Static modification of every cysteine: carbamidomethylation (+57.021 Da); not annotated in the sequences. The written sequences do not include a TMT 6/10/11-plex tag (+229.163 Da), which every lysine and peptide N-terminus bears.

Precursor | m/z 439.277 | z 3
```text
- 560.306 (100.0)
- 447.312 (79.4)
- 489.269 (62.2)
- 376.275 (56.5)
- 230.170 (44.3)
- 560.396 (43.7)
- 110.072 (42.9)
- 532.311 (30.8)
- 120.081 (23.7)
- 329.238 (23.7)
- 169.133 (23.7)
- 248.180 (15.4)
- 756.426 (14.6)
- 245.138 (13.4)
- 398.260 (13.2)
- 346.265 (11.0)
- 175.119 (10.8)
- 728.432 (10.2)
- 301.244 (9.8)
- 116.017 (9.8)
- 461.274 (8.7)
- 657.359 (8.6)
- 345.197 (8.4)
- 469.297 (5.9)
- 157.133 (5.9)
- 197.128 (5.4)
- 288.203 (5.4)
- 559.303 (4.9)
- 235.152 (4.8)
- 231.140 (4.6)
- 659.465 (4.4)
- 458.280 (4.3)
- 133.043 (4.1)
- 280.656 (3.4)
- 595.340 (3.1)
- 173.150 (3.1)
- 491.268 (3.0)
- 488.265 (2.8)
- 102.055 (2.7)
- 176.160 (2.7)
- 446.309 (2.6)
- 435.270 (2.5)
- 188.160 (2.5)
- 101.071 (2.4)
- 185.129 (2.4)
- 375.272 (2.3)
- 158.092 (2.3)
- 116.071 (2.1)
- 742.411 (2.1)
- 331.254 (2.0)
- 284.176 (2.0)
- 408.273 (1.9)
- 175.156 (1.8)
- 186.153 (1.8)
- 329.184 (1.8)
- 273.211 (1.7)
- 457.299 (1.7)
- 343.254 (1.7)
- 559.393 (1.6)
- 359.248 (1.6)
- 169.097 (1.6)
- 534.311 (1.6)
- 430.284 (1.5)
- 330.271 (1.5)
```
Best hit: VCAPVLAK
Estimated confidence: 0.99
Other possibilities: none in contention
Matched intensity: 69%
Bond coverage: 7 of 7
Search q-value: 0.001
Protein match: Collagen alpha-3(VI) chain (COL6A3, P12111)
Order not fixed by the main ion series: none
Fragment annotation: 560.306 (b3); 447.312 (y2); 489.269 (b2); 376.275 (y1); 230.170 (whole tag); 560.396 (y3); 532.311 (a3); 329.238 (b1); 169.133 (internal-PV-CO); 756.426 (b5); 728.432 (a5); 301.244 (a1); 461.274 (a2); 657.359 (b4); 157.133 (internal-LA-CO); 197.128 (internal-PV); 659.465 (y4); 133.043 (imm C(cam)); 185.129 (internal-LA); 359.248 (y1-NH3); 169.097 (internal-AP); 430.284 (y2-NH3)

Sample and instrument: Sample origin: Homo sapiens. Recorded for this sample: run type: fraction series; material: corneal stroma tissue (surgical lenticule); clinical group: myopia; tmt channels: low myopia (3 pools) and high myopia (3 pools); fraction: fraction 14. Cleavage enzyme: trypsin. Measured on Q Exactive (HCD).